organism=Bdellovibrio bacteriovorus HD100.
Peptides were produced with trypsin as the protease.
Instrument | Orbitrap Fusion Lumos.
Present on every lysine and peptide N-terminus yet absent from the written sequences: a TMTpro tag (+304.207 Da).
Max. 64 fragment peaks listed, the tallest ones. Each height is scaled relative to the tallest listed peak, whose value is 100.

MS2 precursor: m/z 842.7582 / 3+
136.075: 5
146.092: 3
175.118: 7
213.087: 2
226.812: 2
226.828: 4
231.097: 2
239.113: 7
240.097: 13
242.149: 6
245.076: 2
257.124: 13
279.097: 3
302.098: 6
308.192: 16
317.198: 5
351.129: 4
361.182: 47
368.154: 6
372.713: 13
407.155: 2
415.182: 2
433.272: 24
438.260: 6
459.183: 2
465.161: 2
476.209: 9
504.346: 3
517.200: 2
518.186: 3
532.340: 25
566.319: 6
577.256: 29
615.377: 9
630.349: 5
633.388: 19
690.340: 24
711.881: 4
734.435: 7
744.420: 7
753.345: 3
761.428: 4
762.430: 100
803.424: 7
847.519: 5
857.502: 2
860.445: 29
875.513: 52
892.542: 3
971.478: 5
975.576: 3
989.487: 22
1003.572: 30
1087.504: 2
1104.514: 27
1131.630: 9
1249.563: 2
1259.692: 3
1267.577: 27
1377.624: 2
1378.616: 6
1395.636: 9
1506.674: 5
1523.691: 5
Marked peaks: 175.118 = y1 +R, 361.182 = y3 +GE, 476.209 = y4 +D, 577.256 = y5 +T, 690.340 = y6 +I, 803.424 = y7 +L, 860.445 = y8 +G, 989.487 = y9 +E, 1104.514 = y10 +D, 1267.577 = y11 +Y, 1395.636 = y12 +Q, 1523.691 = y13 +Q, 433.272 = b1 +Q, 532.340 = b2 +V, 633.388 = b3 +T, 762.430 = b4 +E, 875.513 = b5 +I, 1003.572 = b6 +Q, 1131.630 = b7 +Q, 1259.692 = b8 +Q, 459.183 = y4-NH3, 971.478 = y9-H2O, 1249.563 = y11-H2O, 1377.624 = y12-H2O, 1378.616 = y12-NH3, 1506.674 = y13-NH3, 753.345 = y13-H2O²⁺, 615.377 = b3-H2O, 744.420 = b4-H2O, 857.502 = b5-H2O, 504.346 = a2, 734.435 = a4, 847.519 = a5, 975.576 = a6, 213.087 = TE-H2O internal, 231.097 = TE internal, 242.149 = IQ internal, 245.076 = DE internal, 257.124 = QQ internal, 279.097 = YD internal, 302.098 = DEG internal, 407.155 = QYD internal, 415.182 = DEGL internal, 465.161 = YDEG internal, 136.075 = imm. Y
Matches:
1. QVTEIQQQYDEGLITDGER | 0.99
PTMs: only the fixed ones
Bond coverage: 17 of 18
Observed mass: 2525.253 Da